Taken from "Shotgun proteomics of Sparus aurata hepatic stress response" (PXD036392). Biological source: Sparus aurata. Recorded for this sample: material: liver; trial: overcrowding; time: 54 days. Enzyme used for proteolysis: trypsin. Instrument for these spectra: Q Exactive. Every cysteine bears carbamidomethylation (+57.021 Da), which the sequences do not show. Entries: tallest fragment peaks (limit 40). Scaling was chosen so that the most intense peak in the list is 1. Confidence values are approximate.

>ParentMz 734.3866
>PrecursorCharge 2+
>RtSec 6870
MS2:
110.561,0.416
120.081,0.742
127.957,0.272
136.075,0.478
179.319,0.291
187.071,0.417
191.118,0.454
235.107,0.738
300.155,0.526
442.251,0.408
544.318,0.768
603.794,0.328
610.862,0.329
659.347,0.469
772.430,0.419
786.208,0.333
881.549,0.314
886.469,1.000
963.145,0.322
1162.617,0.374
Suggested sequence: AFSYINLDGVVGGR
Chance of being right: 0.90
Close rivals: n/a
Modified residues: none
Elemental formula: C66H102N18O20
Theoretical neutral mass: 1466.7518 Da
Precursor mass error: +4.7 ppm
Share of listed intensity explained: 58%
Bonds covered: 5 of 13
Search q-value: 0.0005
Fragment matches: 886.469 [y9], 544.318 [y6], 120.081 [immonium F], 235.107 [FS internal], 136.075 [immonium Y], 659.347 [y7], 191.118 [a2], 772.430 [y8], 1162.617 [y11]